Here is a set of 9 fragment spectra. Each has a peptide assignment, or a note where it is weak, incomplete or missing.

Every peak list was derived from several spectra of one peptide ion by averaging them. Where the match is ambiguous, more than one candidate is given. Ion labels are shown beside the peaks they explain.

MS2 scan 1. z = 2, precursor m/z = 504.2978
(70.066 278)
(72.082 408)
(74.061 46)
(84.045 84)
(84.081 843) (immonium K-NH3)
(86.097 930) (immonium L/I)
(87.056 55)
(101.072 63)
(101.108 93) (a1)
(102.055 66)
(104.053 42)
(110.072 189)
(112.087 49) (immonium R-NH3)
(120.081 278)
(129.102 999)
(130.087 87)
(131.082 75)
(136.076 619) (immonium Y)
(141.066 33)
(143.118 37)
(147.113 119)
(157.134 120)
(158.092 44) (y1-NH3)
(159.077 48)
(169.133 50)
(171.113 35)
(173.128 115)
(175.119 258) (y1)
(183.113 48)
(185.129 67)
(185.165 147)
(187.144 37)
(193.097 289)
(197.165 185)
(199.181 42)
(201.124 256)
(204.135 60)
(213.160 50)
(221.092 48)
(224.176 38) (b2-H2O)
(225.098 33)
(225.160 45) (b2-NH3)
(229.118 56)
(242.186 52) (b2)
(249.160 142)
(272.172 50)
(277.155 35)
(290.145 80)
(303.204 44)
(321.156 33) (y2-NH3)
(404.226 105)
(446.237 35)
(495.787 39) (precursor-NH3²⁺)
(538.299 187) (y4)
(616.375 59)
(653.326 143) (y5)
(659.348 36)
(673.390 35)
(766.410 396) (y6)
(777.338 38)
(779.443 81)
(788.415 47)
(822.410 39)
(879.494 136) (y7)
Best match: KIIDSLYR (firm)

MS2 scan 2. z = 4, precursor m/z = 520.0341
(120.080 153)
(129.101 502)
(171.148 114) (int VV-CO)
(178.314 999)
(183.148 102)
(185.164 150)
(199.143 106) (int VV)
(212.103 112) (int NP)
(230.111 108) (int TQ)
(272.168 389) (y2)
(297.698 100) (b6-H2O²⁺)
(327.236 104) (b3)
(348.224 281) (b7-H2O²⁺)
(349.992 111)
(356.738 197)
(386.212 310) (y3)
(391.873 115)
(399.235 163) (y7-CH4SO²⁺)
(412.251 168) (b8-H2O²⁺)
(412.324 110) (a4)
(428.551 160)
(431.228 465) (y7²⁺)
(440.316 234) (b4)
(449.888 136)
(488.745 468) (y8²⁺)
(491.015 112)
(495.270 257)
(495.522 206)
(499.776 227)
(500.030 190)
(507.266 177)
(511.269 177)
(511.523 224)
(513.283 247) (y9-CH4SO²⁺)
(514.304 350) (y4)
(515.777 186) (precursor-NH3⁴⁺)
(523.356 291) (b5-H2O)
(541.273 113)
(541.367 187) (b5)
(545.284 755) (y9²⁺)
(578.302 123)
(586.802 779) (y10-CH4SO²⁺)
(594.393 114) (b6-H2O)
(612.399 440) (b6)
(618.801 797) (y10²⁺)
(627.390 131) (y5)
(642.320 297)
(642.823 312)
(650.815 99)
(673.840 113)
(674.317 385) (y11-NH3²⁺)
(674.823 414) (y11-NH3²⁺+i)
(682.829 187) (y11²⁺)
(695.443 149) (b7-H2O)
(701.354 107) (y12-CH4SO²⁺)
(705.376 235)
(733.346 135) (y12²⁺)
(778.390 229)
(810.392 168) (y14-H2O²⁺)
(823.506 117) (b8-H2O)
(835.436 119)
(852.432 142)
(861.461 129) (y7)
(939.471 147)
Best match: KVVITATQM[+15.9949]LDSM[+15.9949]IKNPR (firm)

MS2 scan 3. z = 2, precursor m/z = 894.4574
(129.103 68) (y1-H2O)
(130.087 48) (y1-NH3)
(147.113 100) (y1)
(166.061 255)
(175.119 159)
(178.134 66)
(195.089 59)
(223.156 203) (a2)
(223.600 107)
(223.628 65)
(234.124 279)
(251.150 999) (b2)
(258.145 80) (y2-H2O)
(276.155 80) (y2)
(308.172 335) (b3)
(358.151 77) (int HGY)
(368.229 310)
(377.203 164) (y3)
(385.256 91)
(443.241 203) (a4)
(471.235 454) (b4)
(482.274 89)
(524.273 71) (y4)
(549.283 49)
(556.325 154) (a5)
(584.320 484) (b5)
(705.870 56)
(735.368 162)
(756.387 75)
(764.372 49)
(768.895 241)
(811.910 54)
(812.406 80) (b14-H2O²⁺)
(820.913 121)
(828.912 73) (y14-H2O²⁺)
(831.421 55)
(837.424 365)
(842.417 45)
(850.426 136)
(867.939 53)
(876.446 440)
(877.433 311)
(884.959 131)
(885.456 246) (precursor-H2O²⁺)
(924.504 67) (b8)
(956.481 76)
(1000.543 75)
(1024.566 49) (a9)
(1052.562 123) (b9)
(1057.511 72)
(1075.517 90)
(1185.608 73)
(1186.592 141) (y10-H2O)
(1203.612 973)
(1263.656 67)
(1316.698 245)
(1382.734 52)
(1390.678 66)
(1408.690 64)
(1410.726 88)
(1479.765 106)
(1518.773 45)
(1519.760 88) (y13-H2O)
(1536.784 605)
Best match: LHGYLPSRQPN[+0.9840]FTEK (firm)

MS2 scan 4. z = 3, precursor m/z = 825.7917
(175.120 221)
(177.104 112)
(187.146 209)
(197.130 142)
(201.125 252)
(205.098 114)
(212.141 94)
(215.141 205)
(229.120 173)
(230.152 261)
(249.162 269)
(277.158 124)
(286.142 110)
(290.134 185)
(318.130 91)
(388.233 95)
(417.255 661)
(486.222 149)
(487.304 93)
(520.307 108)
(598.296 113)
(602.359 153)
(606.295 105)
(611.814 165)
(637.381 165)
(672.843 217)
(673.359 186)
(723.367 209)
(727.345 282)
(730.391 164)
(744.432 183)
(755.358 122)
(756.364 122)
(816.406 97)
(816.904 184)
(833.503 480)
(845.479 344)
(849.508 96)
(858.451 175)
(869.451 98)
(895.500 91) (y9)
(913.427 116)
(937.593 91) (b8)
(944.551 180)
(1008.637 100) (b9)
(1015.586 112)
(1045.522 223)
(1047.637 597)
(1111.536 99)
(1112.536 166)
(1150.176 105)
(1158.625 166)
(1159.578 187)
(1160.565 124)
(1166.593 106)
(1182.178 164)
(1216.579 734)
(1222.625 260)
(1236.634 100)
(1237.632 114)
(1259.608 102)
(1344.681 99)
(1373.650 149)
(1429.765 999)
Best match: KRLPTIIDAPAQEFATIYVSGGK (tentative)

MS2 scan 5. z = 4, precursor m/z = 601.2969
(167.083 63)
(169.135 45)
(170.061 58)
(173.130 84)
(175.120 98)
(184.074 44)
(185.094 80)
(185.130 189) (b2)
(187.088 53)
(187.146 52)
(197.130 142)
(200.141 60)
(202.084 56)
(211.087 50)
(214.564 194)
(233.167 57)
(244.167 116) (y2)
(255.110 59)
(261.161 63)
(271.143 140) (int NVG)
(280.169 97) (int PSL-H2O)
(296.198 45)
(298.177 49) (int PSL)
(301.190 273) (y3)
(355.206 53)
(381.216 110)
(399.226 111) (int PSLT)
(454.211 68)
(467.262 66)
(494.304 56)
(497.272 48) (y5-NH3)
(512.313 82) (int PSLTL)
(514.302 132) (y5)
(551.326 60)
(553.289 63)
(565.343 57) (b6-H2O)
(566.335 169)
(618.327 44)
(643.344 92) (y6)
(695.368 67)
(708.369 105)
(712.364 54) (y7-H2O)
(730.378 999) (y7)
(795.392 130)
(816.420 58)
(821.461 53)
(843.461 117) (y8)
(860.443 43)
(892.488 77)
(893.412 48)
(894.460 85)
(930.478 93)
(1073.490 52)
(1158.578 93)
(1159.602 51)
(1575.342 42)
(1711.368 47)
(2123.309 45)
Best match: LAPSLTLGC[+57.0215]GSWGGN[+0.9840]SISENVGPK (good)

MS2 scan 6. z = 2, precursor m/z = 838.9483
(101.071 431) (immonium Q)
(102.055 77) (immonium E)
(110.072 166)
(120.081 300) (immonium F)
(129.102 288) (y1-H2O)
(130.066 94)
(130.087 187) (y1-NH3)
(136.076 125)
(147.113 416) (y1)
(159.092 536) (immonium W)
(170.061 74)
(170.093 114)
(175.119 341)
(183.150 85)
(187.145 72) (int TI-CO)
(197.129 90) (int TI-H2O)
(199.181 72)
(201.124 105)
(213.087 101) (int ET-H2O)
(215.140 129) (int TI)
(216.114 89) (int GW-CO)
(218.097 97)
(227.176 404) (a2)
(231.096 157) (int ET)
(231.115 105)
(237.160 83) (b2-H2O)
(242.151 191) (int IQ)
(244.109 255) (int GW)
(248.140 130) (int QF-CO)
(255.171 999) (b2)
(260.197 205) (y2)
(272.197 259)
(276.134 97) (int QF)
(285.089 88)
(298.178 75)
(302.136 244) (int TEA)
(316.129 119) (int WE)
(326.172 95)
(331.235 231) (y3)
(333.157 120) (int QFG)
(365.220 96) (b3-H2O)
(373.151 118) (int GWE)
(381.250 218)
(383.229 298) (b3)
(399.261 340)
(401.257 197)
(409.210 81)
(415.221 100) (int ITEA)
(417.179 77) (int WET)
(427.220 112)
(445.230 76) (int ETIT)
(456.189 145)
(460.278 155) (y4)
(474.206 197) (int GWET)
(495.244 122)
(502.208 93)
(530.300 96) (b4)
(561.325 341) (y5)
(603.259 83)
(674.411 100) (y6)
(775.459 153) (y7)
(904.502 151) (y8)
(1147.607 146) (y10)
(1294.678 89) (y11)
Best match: [+27.9949]-LIQFGWETITEALK (firm)

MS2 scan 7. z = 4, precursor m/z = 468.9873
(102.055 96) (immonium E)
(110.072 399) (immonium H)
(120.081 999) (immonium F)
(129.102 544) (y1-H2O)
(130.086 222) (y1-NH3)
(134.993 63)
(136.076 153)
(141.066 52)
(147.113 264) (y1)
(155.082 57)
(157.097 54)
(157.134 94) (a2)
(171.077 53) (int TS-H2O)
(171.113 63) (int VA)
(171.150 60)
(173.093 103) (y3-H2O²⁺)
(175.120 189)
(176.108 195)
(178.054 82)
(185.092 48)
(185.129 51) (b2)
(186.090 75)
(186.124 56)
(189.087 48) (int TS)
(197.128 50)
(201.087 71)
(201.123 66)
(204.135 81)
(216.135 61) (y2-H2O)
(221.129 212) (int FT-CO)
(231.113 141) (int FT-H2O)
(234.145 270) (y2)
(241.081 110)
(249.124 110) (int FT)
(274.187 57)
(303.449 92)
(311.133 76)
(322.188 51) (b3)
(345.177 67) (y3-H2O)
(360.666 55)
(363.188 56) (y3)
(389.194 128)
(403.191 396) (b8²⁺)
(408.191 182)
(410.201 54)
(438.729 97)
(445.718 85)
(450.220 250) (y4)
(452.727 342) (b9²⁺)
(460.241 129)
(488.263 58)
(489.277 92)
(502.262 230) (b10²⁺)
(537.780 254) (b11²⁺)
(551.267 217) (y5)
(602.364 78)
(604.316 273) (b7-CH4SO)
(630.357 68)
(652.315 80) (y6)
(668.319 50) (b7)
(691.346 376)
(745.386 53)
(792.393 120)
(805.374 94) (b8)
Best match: LAHAM[+15.9949]GAHVVAFTTSESK (firm)

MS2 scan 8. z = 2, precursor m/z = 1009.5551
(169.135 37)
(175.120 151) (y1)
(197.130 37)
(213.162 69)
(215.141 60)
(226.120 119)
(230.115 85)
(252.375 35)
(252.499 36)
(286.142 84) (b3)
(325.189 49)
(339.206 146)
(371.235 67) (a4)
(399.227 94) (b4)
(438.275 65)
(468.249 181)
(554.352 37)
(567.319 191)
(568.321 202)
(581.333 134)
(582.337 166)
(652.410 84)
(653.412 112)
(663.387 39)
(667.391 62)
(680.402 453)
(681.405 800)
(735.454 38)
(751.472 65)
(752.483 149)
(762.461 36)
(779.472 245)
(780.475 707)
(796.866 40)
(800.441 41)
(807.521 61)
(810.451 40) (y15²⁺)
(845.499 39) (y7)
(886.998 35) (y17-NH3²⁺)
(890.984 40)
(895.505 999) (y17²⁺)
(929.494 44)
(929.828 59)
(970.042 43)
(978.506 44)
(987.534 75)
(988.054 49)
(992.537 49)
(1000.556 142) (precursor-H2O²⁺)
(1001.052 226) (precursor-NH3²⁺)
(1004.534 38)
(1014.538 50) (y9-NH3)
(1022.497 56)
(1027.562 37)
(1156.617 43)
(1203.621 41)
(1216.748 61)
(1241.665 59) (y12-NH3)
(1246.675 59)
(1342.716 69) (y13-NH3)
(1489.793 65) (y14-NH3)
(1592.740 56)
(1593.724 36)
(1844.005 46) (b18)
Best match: LDGIIFTGGIGENSSLIRR (good)

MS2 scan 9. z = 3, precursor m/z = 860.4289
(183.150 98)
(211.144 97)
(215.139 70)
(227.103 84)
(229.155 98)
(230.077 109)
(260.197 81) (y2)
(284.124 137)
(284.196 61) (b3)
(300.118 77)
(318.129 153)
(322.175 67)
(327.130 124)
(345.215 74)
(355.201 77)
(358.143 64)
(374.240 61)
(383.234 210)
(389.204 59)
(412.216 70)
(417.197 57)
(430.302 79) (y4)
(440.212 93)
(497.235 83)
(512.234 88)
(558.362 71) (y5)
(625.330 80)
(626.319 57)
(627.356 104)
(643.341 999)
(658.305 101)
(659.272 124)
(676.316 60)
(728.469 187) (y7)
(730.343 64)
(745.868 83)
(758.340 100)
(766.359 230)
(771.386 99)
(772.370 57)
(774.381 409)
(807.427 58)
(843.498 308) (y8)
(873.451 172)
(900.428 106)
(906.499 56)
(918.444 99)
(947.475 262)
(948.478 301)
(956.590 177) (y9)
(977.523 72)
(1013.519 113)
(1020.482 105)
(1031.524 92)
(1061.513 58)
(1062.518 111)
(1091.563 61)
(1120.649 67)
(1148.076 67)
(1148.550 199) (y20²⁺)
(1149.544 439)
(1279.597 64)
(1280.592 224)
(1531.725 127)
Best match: LGLN[+0.9840]SEEQKEDTN[+0.9840]YLDGIQGLLK (good)

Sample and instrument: Source species: Escherichia coli. Precursor fragmentation: HCD.